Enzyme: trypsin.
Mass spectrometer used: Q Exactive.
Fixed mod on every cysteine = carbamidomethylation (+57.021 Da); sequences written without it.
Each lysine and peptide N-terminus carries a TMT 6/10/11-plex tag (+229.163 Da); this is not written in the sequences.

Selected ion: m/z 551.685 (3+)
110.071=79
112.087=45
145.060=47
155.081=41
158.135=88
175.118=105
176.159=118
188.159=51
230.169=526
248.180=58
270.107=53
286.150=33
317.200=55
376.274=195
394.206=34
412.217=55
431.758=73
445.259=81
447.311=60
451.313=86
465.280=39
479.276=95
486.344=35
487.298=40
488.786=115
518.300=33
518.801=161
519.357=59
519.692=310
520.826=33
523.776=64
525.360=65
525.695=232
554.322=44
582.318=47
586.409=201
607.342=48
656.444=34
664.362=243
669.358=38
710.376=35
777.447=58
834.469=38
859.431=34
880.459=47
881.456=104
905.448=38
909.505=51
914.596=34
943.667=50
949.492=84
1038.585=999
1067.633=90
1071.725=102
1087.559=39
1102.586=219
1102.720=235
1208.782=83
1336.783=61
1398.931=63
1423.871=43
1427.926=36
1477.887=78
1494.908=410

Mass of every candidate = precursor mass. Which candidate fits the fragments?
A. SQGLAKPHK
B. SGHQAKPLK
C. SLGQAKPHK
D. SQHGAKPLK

Answer D: SQHGAKPLK.

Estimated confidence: 0.99
What each peak is: 110.071 Imm-H, 230.169 intact tag, 317.200 b1, 376.274 y1, 445.259 b2, 554.322 a3, 582.318 b3, 586.409 y3, 710.376 b5, 943.667 y4, 1067.633 b6, 1071.725 y6, 1208.782 y7